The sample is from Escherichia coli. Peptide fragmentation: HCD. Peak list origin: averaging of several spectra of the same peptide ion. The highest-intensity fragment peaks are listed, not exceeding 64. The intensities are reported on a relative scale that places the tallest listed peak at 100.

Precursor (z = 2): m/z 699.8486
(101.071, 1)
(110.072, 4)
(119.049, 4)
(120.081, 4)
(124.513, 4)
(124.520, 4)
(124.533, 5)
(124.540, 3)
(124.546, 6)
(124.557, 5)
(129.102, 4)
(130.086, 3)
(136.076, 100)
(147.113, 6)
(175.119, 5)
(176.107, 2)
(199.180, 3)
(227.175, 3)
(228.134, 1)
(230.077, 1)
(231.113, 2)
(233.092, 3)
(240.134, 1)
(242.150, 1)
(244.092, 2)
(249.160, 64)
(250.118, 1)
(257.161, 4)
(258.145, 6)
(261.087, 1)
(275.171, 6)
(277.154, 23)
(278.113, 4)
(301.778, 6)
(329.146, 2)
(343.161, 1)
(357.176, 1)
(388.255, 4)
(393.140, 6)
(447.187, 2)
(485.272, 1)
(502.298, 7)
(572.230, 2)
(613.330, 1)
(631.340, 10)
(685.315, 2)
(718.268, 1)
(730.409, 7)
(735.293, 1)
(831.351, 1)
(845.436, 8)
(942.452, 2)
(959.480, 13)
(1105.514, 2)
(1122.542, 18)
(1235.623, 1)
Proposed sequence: YLYNDVENIQK 99%
Theoretical neutral mass: 1397.6827 Da; Explained intensity: 81%; Taxon: Escherichia coli; Residues the ladder does not order: none
Ion assignments:
* 101.071 = imm Q
* 129.102 = y1-H2O
* 130.086 = y1-NH3
* 136.076 = imm Y
* 147.113 = y1
* 228.134 = int(NI)
* 230.077 = int(ND)
* 242.150 = int(IQ)
* 244.092 = int(EN)
* 249.160 = a2
* 250.118 = int(YN-CO)
* 257.161 = y2-H2O
* 258.145 = y2-NH3
* 275.171 = y2
* 277.154 = b2
* 278.113 = int(YN)
* 329.146 = int(NDV)
* 343.161 = int(VEN)
* 357.176 = int(ENI)
* 388.255 = y3
* 393.140 = int(YND)
* 485.272 = y4-NH3
* 502.298 = y4
* 613.330 = y5-H2O
* 631.340 = y5
* 730.409 = y6
* 845.436 = y7
* 942.452 = y8-NH3
* 959.480 = y8
* 1105.514 = y9-NH3
* 1122.542 = y9
* 1235.623 = y10